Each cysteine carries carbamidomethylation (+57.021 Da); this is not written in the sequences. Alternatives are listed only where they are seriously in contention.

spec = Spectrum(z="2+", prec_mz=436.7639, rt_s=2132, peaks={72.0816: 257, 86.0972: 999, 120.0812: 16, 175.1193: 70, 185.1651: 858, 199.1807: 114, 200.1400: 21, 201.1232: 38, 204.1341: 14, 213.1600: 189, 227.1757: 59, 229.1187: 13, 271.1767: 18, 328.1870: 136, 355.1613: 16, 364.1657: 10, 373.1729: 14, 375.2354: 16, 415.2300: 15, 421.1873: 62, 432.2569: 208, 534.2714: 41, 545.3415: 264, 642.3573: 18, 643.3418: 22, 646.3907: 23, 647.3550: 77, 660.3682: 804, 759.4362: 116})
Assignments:
72.0816 imm. V
86.0972 imm. L/I
175.1193 y1
185.1651 a2
201.1232 internal SI
213.1600 b2
229.1187 internal DL
271.1767 y2-NH3
328.1870 b3
373.1729 internal DLGS
375.2354 y3
415.2300 y4-NH3
432.2569 y4
545.3415 y5
642.3573 y6-H2O
643.3418 y6-NH3
660.3682 y6
759.4362 y7
First choice: LVDLGSIR - 99%
PTMs: none; Mass error: +0.6 ppm; Intensity explained: 90%; Backbone bonds with an ion: 6 of 7; Protein's organism: Photorhabdus laumondii; Measured neutral mass: 871.513 Da; Order not shown by the fragments: S6-I7
Another precursor seems to contribute: ILLIGCGK, charge 2, m/z 437.26; its peaks: y2 204.1341, b2 227.1757, y3 364.1657, y4 421.1873, y5 534.2714, y6 647.3550

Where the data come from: Sample organism: Photorhabdus laumondii. The digesting enzyme was trypsin. Instrument = Q Exactive.